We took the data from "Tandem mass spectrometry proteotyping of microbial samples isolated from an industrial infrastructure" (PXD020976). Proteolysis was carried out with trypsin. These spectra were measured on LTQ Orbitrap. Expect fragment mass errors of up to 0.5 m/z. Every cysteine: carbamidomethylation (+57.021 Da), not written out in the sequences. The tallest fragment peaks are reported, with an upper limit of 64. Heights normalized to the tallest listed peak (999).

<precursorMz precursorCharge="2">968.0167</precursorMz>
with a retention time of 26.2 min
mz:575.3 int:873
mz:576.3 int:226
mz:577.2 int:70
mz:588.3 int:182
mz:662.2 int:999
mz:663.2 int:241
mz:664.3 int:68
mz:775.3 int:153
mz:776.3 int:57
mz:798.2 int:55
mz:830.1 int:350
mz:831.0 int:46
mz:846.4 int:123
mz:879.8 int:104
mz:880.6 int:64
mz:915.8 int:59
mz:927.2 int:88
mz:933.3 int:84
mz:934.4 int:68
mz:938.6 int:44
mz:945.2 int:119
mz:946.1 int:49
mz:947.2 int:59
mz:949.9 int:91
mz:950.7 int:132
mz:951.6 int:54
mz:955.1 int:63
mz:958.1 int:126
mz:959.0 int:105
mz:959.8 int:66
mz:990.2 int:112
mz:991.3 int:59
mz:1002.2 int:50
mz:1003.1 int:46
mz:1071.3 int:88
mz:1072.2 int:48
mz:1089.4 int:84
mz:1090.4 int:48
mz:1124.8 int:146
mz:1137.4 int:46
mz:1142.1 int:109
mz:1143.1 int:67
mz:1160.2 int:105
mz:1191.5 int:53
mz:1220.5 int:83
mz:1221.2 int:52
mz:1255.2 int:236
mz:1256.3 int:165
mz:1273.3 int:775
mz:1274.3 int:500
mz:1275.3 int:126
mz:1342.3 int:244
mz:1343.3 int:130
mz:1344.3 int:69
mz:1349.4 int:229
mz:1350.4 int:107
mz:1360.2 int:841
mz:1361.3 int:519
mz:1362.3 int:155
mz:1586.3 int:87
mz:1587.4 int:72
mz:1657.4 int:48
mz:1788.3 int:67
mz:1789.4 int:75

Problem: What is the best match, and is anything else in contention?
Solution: ATLVALQTFGSALSPEAMK
Assignment confidence: 99%
Alternatives: none found

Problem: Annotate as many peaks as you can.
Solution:
- y5+, 575.3
- y5+ isotope, 576.3
- y6+, 662.2
- y6+ isotope, 663.2
- y7+, 775.3
- y7+ isotope, 776.3
- b8+, 798.2
- y8+, 846.4
- y9+, 933.3
- y10+, 990.2
- y10+ isotope, 991.3
- b11+, 1089.4
- b11+ isotope, 1090.4
- y11+, 1137.4
- y12-H2O+, 1220.5

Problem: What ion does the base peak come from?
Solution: The ion y6+ gives the peak at m/z 662.2; it corresponds to the last 6 residues (SPEAMK), charge 1+.